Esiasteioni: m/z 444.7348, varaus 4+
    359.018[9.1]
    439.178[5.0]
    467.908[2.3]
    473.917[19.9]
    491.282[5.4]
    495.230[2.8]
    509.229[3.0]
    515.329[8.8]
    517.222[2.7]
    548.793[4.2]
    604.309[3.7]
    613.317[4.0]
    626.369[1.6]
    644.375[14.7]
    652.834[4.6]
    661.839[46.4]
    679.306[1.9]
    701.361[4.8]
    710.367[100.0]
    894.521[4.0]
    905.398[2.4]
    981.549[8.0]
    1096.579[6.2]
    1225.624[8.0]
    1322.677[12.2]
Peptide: MPKPPEDSHLEQIVR
ID confidence: 99%
Other possibilities: none found
Modified residues: none
Molecular formula: C77H126N22O24S
Mass error: +3.6 ppm
Cleavages seen: 8 of 14
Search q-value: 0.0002
Neutral mass: 1774.910 Da
Stretches of unproven order: M1-K3, H9-L10, Q12-R15
Assigned peaks: 473.92: y12 3+; 491.28: y8 2+; 515.33: y4; 548.79: y9 2+; 604.31: y10-H2O 2+; 613.32: y10 2+; 626.37: y5-H2O; 644.38: y5; 652.83: y11-H2O 2+; 661.84: y11 2+; 679.31: internal PEDSHL; 701.36: y12-H2O 2+; 710.37: y12 2+; 894.52: y7; 981.55: y8; 1096.58: y9; 1225.62: y10; 1322.68: y11

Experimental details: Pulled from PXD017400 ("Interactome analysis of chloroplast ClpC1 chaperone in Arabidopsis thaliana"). Sample species: Arabidopsis thaliana. Sample conditions: material: rosette leaf, StrepTactin affinity eluate. Digestion of the proteins employed trypsin. The mass spectrometer used for acquisition was Q Exactive.